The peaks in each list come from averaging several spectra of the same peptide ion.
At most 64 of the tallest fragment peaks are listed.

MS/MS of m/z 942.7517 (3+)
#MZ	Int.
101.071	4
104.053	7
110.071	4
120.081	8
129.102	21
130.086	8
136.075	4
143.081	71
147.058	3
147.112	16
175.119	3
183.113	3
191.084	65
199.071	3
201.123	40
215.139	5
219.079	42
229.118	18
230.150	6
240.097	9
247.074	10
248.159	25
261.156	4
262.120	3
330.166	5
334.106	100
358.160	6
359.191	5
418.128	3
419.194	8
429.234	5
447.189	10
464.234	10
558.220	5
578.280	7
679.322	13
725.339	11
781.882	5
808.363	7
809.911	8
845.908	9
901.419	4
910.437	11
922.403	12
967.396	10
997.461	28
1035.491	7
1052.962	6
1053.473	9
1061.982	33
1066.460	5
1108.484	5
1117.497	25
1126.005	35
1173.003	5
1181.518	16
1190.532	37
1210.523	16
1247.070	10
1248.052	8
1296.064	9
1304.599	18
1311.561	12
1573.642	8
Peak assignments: y1 (147.11); y2 (248.16); y4 (464.23); y5 (578.28); y6 (679.32); y7 (808.36); y8 (922.40); y9 (1035.49); y12++ (725.34); y13++ (781.88); y14++ (845.91); y15++ (910.44); y16++ (997.46); y17++ (1061.98); y18++ (1126.01); y19++ (1190.53); y20++ (1247.07); y21++ (1304.60); b2 (219.08); b3 (334.11); b4 (447.19); y1-H2O (129.10); y1-NH3 (130.09); y2-H2O (230.15); y3-H2O (359.19); y15-H2O++ (901.42); y17-H2O++ (1052.96); y17-NH3++ (1053.47); y18-NH3++ (1117.50); y19-H2O++ (1181.52); y21-NH3++ (1296.06); b5-H2O (558.22); b19-H2O++ (1173.00); a2 (191.08); a4 (419.19); internal-DL-CO (201.12); internal-DL (229.12); internal-MD (247.07); internal-DLE (358.16); immonium Q (101.07); immonium M (104.05)
Match: SMDLEQEC[+71.0371]EQLREELNETNSETK - 99%
Mods: propionamide on C8
Molecular formula: C112H184N32O49S2
Protein: DNA-directed RNA polymerase subunit beta' (rpoC, P0A8T7)
Location: 191-213
Protein's organism: Escherichia coli

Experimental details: This sample is of Escherichia coli origin. The fragmentation method was HCD.